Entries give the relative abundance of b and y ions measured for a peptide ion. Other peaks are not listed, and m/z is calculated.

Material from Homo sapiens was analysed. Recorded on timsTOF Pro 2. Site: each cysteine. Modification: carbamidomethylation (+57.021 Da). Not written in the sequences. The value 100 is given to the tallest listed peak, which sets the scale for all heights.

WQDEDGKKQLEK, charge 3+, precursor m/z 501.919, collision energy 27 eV
276.155 9 y2
315.145 22 b2
323.200 100 y5^2
389.239 61 y3
415.758 66 y7^2
473.272 10 y8^2
517.298 29 y4
537.793 78 y9^2
595.307 48 y10^2
645.393 9 y5
659.336 25 y11^2
679.323 23 b11^2
830.509 23 y7

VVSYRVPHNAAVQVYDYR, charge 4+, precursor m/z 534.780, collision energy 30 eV
338.182 100 y2
352.708 52 b6^2
453.209 11 y3
469.764 51 b8^2
526.785 75 b9^2
562.304 98 b10^2
597.823 68 b11^2
616.273 21 y4
647.357 47 b12^2
704.409 8 b6
711.386 38 b13^2
715.341 27 y5
766.386 18 y13^2
843.400 32 y6
942.468 27 y7
1084.542 9 y9
1293.706 8 b12

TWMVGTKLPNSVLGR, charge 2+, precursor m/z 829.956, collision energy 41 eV
288.134 49 b2
345.224 24 y3
419.175 100 b3
444.293 14 y4
518.243 27 b4
531.325 15 y5
575.265 11 b5
645.368 33 y6
676.312 22 b6
742.421 76 y7
804.407 19 b7
855.505 39 y8
917.491 15 b8
983.600 36 y9
1084.647 13 y10
1141.669 37 y11
1240.737 27 y12
1314.688 21 b12
1371.778 29 y13
1427.771 6 b13
1484.793 6 b14

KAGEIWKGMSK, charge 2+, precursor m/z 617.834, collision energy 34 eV
234.145 62 y2
365.185 100 y3
386.203 12 b4
422.207 42 y4
499.287 23 b5
550.302 48 y5
685.367 12 b6
736.381 50 y6
849.465 12 y7
978.508 30 y8
1035.529 22 y9
1088.556 40 b10
1106.566 23 y10

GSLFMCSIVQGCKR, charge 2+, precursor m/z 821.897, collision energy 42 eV
405.213 15 b4
463.245 97 y3
520.266 55 y4
536.254 35 b5
648.325 73 y5
747.393 31 y6
860.477 100 y7
947.509 15 y8
1107.540 61 y9
1238.580 36 y10
1385.649 35 y11

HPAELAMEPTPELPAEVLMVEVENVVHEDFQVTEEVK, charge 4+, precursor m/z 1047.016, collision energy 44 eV
605.314 34 y5
619.320 55 b6
879.403 16 b8
901.434 39 y15^2
976.456 19 b9
1065.023 39 y18^2
1077.503 100 b10
1143.063 77 b21^2
1236.620 16 y21^2
1336.660 35 y23^2
1385.186 45 y24^2
1416.683 87 b13
1459.706 35 y12
1506.250 39 y26^2